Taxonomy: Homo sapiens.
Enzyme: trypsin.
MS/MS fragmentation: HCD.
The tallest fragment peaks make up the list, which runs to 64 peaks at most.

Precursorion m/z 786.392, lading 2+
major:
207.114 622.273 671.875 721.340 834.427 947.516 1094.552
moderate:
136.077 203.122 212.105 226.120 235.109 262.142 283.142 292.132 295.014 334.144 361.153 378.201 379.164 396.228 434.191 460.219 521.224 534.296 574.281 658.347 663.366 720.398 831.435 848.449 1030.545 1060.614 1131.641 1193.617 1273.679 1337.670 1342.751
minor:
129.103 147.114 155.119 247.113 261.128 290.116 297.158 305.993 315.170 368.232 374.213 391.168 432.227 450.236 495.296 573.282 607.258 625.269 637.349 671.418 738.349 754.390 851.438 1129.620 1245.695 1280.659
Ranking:
1) AYGSVM(+15.99)ILVTSGDDK [99%]
Modified residues: oxidation on M6
Calculated mass: 1570.7549 Da
Matched intensity: 67%
Species: Homo sapiens
What each peak is: 129.103 y1-H2O | 136.077 immonium Y | 147.114 y1 | 207.114 a2 | 235.109 b2 | 247.113 int. VM(+15.99) | 261.128 int. M(+15.99)I | 262.142 y2 | 292.132 b3 | 334.144 int. SVM(+15.99) | 361.153 b4-H2O | 374.213 int. M(+15.99)IL | 379.164 b4 | 391.168 int. GSVM(+15.99) | 434.191 y4 | 460.219 b5-H2O | 521.224 y5 | 607.258 b6-H2O | 622.273 y6 | 625.269 b6 | 721.340 y7 | 738.349 b7 | 754.390 prec-CH4SO^2 | 834.427 y8 | 851.438 b8 | 947.516 y9 | 1030.545 y10-CH4SO | 1094.552 y10 | 1129.620 y11-CH4SO | 1193.617 y11 | 1273.679 y13-CH4SO | 1280.659 y12 | 1337.670 y13